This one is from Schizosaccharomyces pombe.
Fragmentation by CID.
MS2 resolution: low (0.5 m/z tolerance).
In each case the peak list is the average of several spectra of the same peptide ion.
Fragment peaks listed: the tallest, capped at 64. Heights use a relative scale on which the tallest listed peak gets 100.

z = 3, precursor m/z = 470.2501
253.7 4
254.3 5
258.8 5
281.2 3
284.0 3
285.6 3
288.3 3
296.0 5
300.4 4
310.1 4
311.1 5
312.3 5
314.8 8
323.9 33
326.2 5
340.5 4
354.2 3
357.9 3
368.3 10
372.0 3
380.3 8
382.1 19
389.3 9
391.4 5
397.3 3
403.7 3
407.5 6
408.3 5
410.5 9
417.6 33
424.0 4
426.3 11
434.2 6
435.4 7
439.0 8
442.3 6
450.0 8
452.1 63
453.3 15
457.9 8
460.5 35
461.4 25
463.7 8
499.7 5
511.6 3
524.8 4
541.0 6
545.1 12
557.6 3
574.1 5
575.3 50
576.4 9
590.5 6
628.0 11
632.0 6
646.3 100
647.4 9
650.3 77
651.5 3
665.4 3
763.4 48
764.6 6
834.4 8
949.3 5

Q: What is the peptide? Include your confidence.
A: LPYEFIADALEK, confident, 99%

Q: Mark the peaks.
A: {"389.3": "y3", "575.3": "y5", "646.3": "y6", "323.9": "y6²⁺", "380.3": "y7²⁺", "650.3": "b5", "763.4": "b6", "382.1": "b6²⁺", "834.4": "b7", "417.6": "b7²⁺", "442.3": "y4-H2O", "576.4": "y5+i", "647.4": "y6+i", "764.6": "b6+i"}

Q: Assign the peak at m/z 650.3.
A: m/z 650.3 corresponds to b5, i.e. the first 5 residues (LPYEF), charge 1+.

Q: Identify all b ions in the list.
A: b5, b6 and b7.

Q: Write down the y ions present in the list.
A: y3, y5, y6 and y7.